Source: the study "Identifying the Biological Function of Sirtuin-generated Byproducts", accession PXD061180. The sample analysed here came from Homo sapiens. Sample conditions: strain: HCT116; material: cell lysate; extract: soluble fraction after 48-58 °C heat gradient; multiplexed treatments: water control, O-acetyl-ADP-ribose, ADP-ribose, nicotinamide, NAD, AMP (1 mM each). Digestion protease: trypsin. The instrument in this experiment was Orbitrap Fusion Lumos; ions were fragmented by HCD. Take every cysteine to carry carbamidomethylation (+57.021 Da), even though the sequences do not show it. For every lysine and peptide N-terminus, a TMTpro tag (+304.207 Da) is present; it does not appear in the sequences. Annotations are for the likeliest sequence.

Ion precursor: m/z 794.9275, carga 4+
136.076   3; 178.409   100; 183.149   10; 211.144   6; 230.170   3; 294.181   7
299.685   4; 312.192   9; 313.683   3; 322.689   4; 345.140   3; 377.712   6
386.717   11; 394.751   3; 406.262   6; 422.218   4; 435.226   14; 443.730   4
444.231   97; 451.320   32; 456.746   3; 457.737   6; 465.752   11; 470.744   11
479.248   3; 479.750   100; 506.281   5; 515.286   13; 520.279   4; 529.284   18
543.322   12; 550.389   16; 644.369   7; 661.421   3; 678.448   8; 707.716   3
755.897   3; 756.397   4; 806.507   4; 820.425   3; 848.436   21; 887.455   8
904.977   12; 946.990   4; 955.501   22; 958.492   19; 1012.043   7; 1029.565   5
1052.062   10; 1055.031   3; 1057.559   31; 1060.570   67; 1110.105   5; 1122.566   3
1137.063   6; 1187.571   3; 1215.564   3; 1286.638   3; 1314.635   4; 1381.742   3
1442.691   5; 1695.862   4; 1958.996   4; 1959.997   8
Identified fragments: y1 +K = 451.320; y2 +V = 550.389; y3 +Q = 678.448; y4 +Q = 806.507; y10(2+) = 755.897; y12 +GQ = 1695.862; y12(2+) = 848.436; y13(2+) +L = 904.977; y14(2+) +T = 955.501; y15(2+) +L = 1012.043; y16(2+) +P = 1060.570; y17(2+) +V = 1110.105; b1 +T = 406.262; b2 +H = 543.322; b3 +T = 644.369; b3(2+) = 322.689; b4(2+) +Q = 386.717; b5 +D = 887.455; b5(2+) = 444.231; b6 +A = 958.492; b6(2+) = 479.750; b7 +V = 1057.559; b7(2+) = 529.284; b17(2+) = 1055.031; y3-NH3 = 661.421; y14-NH3(2+) = 946.990; y16-NH3(2+) = 1052.062; b3-H2O(2+) = 313.683; b4-H2O(2+) = 377.712; b5-H2O(2+) = 435.226; b6-H2O(2+) = 470.744; b7-H2O(2+) = 520.279; a7 = 1029.565; int PL-CO = 183.149; int PL = 211.144; int PLT-H2O = 294.181; int PLT = 312.192; int TQD = 345.140; imm(Y) = 136.076; y10(2+)+i = 756.397
Interpretation: THTQDAVPLTLGQEFSGYVQQVK with a sodium ion in place of a proton (+21.982 Da) (unlocalised)
Posterior probability: 90%
Runners-up: none in contention
Protein: Fumarate hydratase, mitochondrial (FH, P07954)
Protein's organism: Homo sapiens
Measured neutral mass: 3175.681 Da